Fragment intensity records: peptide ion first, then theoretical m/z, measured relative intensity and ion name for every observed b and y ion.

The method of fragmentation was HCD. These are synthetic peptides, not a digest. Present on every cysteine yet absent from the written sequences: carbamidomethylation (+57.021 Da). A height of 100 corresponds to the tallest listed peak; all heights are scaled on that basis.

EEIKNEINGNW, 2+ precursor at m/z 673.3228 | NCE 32
205.097 -> I=100 "y1"
259.092 -> I=93 "b2"
319.140 -> I=36 "y2"
372.177 -> I=26 "b3"
372.182 -> I=26 "b6++"
376.162 -> I=8 "y3"
490.204 -> I=6 "y4"
500.271 -> I=8 "b4"
514.256 -> I=5 "b9++"
603.289 -> I=3 "y5"
614.314 -> I=22 "b5"
743.357 -> I=45 "b6"
846.374 -> I=1 "y7"
856.441 -> I=25 "b7"
970.484 -> I=9 "b8"
974.469 -> I=15 "y8"
1027.505 -> I=7 "b9"
1087.553 -> I=9 "y9"
1141.548 -> I=13 "b10"

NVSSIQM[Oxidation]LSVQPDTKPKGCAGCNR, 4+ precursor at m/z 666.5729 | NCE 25
214.119 -> I=41 "b2"
301.151 -> I=3 "b3"
388.183 -> I=2 "b4"
487.563 -> I=8 "y13+++"
510.229 -> I=4 "y9++"
563.272 -> I=3 "y15+++"
574.277 -> I=4 "y10++"
592.282 -> I=7 "y16+++"
624.800 -> I=9 "y11++"
629.325 -> I=4 "b6"
629.977 -> I=4 "y17+++"
678.989 -> I=8 "y18+++"
721.675 -> I=21 "y19+++"
730.840 -> I=54 "y13++"
759.370 -> I=11 "y20+++"
788.380 -> I=18 "y21+++"
794.870 -> I=12 "y14++"
817.391 -> I=100 "y22+++"
844.404 -> I=15 "y15++"
850.414 -> I=4 "y23+++"
887.920 -> I=23 "y16++"
944.462 -> I=8 "y17++"
1017.980 -> I=8 "y18++"

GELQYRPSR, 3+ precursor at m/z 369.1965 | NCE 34
175.119 -> I=20 "y1"
180.106 -> I=2 "y3++"
187.071 -> I=18 "b2"
258.156 -> I=6 "y4++"
262.151 -> I=3 "y2"
300.155 -> I=1 "b3"
339.688 -> I=35 "y5++"
359.204 -> I=44 "y3"
374.193 -> I=2 "b6++"
403.717 -> I=46 "y6++"
460.259 -> I=100 "y7++"
515.305 -> I=1 "y4"
524.780 -> I=3 "y8++"
678.368 -> I=2 "y5"
747.378 -> I=1 "b6"
806.427 -> I=1 "y6"

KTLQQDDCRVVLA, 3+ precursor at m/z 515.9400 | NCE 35
203.139 -> I=50 "y2"
230.150 -> I=8 "b2"
236.150 -> I=3 "b4++"
300.179 -> I=1 "b5++"
302.207 -> I=1 "y3"
343.234 -> I=8 "b3"
357.693 -> I=1 "b6++"
471.293 -> I=8 "b4"
557.377 -> I=2 "y5"
573.272 -> I=87 "b9++"
599.351 -> I=3 "b5"
622.806 -> I=95 "b10++"
658.835 -> I=34 "y11++"
672.340 -> I=100 "b11++"
714.378 -> I=5 "b6"
717.408 -> I=6 "y6"
728.882 -> I=15 "b12++"
829.405 -> I=12 "b7"
832.435 -> I=4 "y7"
947.461 -> I=2 "y8"
989.436 -> I=1 "b8"
1244.605 -> I=1 "b10"

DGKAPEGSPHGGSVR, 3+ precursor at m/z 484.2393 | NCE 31
173.056 -> I=2 "b2"
175.119 -> I=4 "y1"
301.151 -> I=9 "b3"
306.664 -> I=6 "y6++"
355.191 -> I=16 "y7++"
372.188 -> I=31 "b4"
418.241 -> I=4 "y4"
427.217 -> I=16 "y9++"
475.262 -> I=23 "y5"
488.728 -> I=3 "b10++"
491.739 -> I=5 "y10++"
540.265 -> I=100 "y11++"
575.784 -> I=44 "y12++"
612.321 -> I=7 "y6"
709.374 -> I=25 "y7"
742.337 -> I=4 "b8"
853.427 -> I=8 "y9"
982.470 -> I=5 "y10"

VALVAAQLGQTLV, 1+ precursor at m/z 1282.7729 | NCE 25
171.113 -> I=1 "b2"
284.197 -> I=10 "b3"
332.218 -> I=1 "y3"
383.265 -> I=12 "b4"
454.302 -> I=18 "b5"
460.277 -> I=2 "y4"
517.298 -> I=2 "y5"
525.340 -> I=31 "b6"
630.382 -> I=15 "y6"
653.398 -> I=76 "b7"
758.441 -> I=20 "y7"
766.482 -> I=100 "b8"
823.504 -> I=31 "b9"
829.478 -> I=12 "y8"
900.515 -> I=6 "y9"
951.562 -> I=34 "b10"
999.583 -> I=2 "y10"
1052.610 -> I=45 "b11"
1112.667 -> I=2 "y11"
1165.694 -> I=10 "b12"

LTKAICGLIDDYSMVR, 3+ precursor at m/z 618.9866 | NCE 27
175.119 -> I=12 "y1"
215.139 -> I=13 "b2"
372.707 -> I=3 "b7++"
405.228 -> I=7 "y3"
429.249 -> I=2 "b8++"
492.260 -> I=26 "y4"
499.734 -> I=2 "y8++"
527.355 -> I=3 "b5"
600.818 -> I=3 "b11++"
655.323 -> I=26 "y5"
687.386 -> I=2 "b6"
744.407 -> I=23 "b7"
770.350 -> I=33 "y6"
820.910 -> I=8 "y14++"
857.491 -> I=51 "b8"
871.434 -> I=11 "y15++"
885.377 -> I=100 "y7"
998.461 -> I=32 "y8"

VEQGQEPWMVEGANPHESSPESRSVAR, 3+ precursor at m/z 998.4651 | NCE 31
175.119 -> I=2 "y1"
229.118 -> I=8 "b2"
357.177 -> I=7 "b3"
414.198 -> I=3 "b4"
451.246 -> I=1 "y8++"
538.278 -> I=4 "y10++"
542.257 -> I=4 "b5"
602.799 -> I=3 "y11++"
671.299 -> I=7 "b6"
675.390 -> I=3 "y6"
719.855 -> I=12 "y13++"
768.352 -> I=1 "b7"
776.877 -> I=5 "y14++"
812.395 -> I=5 "y15++"
840.906 -> I=19 "y16++"
905.427 -> I=18 "y17++"
954.962 -> I=19 "y18++"
1020.482 -> I=17 "y19++"
1113.521 -> I=9 "y20++"
1162.048 -> I=100 "y21++"
1226.569 -> I=21 "y22++"
1290.598 -> I=4 "y23++"
1319.109 -> I=19 "y24++"
1374.620 -> I=5 "b25++"
1383.138 -> I=4 "y25++"

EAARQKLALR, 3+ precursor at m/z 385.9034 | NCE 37
175.119 -> I=100 "y1"
201.087 -> I=5 "b2"
288.203 -> I=18 "y2"
359.240 -> I=91 "y3"
399.235 -> I=4 "b7++"
428.225 -> I=7 "b4"
442.793 -> I=3 "y7++"
472.324 -> I=61 "y4"
478.312 -> I=21 "y8++"
513.830 -> I=25 "y9++"
556.284 -> I=10 "b5"
600.419 -> I=10 "y5"
684.379 -> I=6 "b6"
728.478 -> I=6 "y6"

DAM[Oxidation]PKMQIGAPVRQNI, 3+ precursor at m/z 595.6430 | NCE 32
132.102 -> I=4 "y1"
187.071 -> I=6 "b2"
246.145 -> I=1 "y2"
334.107 -> I=12 "b3"
363.716 -> I=39 "y6++"
399.235 -> I=1 "y7++"
409.680 -> I=5 "b7++"
466.222 -> I=2 "b8++"
494.733 -> I=3 "b9++"
530.305 -> I=6 "y4"
629.373 -> I=8 "y5"
677.885 -> I=2 "y12++"
690.295 -> I=4 "b6"
726.411 -> I=100 "y13++"
726.426 -> I=100 "y6"
770.392 -> I=1 "b14++"
797.463 -> I=9 "y7"
799.929 -> I=2 "y14++"
818.354 -> I=21 "b7"
827.414 -> I=3 "b15++"
854.484 -> I=34 "y8"
931.438 -> I=2 "b8"
967.568 -> I=5 "y9"
988.459 -> I=4 "b9"
1059.496 -> I=2 "b10"
1095.627 -> I=2 "y10"
1226.667 -> I=2 "y11"

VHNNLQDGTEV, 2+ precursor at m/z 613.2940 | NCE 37
118.086 -> I=35 "y1"
237.135 -> I=100 "b2"
247.129 -> I=12 "y2"
289.656 -> I=11 "b5++"
351.178 -> I=43 "b3"
353.685 -> I=8 "b6++"
465.220 -> I=71 "b4"
578.305 -> I=90 "b5"
706.363 -> I=43 "b6"
821.390 -> I=27 "b7"
878.411 -> I=14 "b8"
979.459 -> I=8 "b9"
1108.502 -> I=5 "b10"

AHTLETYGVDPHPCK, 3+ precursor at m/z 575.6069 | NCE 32
147.113 -> I=8 "y1"
209.103 -> I=52 "b2"
271.131 -> I=11 "y4++"
307.143 -> I=13 "y2"
310.151 -> I=22 "b3"
319.658 -> I=72 "y5++"
377.171 -> I=3 "y6++"
404.196 -> I=100 "y3"
408.698 -> I=2 "b7++"
423.235 -> I=6 "b4"
426.705 -> I=3 "y7++"
437.209 -> I=3 "b8++"
455.216 -> I=8 "y8++"
536.748 -> I=4 "y9++"
541.255 -> I=15 "y4"
552.278 -> I=21 "b5"
638.308 -> I=89 "y5"
651.793 -> I=3 "y11++"
653.325 -> I=26 "b6"
661.312 -> I=2 "b12++"
753.335 -> I=18 "y6"
758.859 -> I=4 "y13++"
816.389 -> I=5 "b7"
852.403 -> I=8 "y7"
873.410 -> I=24 "b8"
909.425 -> I=31 "y8"
972.479 -> I=4 "b9"
1072.488 -> I=9 "y9"
1087.505 -> I=9 "b10"
1173.536 -> I=7 "y10"

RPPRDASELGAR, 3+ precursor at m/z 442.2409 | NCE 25
175.119 -> I=19 "y1"
246.156 -> I=2 "y2"
254.161 -> I=14 "b2"
303.178 -> I=12 "y3"
311.675 -> I=55 "b5++"
316.672 -> I=2 "y6++"
347.193 -> I=2 "b6++"
390.709 -> I=3 "b7++"
416.262 -> I=26 "y4"
455.230 -> I=26 "b8++"
511.773 -> I=8 "b9++"
536.281 -> I=21 "y10++"
540.283 -> I=19 "b10++"
545.304 -> I=10 "y5"
575.802 -> I=42 "b11++"
584.807 -> I=100 "y11++"
632.336 -> I=9 "y6"
703.373 -> I=19 "y7"
818.400 -> I=5 "y8"

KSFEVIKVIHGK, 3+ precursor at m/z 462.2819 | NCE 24
147.113 -> I=5 "y1"
171.100 -> I=3 "y3++"
204.134 -> I=9 "y2"
277.176 -> I=5 "y5++"
341.224 -> I=17 "y6++"
397.766 -> I=3 "y7++"
447.300 -> I=4 "y8++"
454.277 -> I=7 "y4"
466.284 -> I=2 "b8++"
492.245 -> I=3 "b4"
553.346 -> I=16 "y5"
585.356 -> I=14 "y10++"
591.314 -> I=9 "b5"
619.866 -> I=9 "b11++"
628.872 -> I=100 "y11++"
681.441 -> I=11 "y6"
704.398 -> I=8 "b6"
794.525 -> I=3 "y7"